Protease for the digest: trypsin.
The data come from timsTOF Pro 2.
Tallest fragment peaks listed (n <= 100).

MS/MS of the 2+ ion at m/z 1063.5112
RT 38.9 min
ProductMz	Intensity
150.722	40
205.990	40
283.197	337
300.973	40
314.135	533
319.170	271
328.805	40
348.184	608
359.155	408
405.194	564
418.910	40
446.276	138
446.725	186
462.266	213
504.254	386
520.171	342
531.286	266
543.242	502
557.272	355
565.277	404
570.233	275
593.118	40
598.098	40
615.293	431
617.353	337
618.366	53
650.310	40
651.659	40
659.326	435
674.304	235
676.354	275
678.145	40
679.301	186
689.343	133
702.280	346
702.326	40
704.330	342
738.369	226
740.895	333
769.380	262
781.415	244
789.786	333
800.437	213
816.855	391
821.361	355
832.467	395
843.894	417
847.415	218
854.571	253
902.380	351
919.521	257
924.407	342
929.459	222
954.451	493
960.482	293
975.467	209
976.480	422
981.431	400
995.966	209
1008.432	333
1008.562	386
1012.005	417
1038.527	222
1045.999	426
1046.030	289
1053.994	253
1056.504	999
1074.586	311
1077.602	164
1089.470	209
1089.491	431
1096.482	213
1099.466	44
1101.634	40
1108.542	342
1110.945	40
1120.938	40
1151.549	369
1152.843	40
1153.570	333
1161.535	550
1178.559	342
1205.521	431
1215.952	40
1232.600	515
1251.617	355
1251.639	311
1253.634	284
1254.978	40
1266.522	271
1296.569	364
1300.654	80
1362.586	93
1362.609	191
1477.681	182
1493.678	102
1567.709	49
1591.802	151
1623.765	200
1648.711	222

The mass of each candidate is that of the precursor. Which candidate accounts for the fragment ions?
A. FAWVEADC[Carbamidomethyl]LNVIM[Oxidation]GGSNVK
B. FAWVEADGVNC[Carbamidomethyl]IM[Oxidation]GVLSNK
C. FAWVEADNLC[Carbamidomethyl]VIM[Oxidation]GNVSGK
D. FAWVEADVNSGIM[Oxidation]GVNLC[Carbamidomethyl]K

(B)

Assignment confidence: very high, 98%
Fragment matches:
m/z 348.18: y3
m/z 405.19: b3
m/z 1232.60: y11-H2O
m/z 954.45: y17++
m/z 615.29: b5-H2O
m/z 1089.49: b10
m/z 504.25: b4
m/z 1151.55: y10
m/z 704.33: b6
m/z 617.35: y6
m/z 1648.71: b15-NH3
m/z 975.47: b9
m/z 1362.61: b12
m/z 1493.68: y14